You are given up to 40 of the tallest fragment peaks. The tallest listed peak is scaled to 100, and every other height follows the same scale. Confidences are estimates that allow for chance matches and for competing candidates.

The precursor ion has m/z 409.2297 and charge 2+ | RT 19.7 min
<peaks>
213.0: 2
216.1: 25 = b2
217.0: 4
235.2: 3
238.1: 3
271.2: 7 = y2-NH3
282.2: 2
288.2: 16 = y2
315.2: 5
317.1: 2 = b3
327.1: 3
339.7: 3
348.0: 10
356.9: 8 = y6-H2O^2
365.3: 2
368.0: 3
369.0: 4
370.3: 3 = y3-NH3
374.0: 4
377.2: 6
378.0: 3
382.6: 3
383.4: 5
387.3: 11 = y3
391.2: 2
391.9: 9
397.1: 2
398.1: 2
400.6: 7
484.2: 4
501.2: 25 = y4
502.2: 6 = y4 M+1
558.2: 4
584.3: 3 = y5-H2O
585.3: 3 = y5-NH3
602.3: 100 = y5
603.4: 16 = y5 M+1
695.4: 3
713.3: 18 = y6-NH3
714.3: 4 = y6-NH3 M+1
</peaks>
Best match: SQTNVLR
Confidence in the match: 0.99
Alternative assignments: none
Modifications: none
Molecular formula: C33H60N12O12
Mass error: -0.6 ppm
Explained intensity: 71%
Cleavages seen: 4 of 6
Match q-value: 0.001
Measured neutral mass: 816.445 Da

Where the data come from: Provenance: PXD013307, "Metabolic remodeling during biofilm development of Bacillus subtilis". Source organism: Bacillus subtilis subsp. subtilis NCIB 3610 = ATCC 6051 = DSM 10. The proteins were cleaved with trypsin. Fragmentation technique: HCD. Fragment m/z values are accurate only to about 0.5.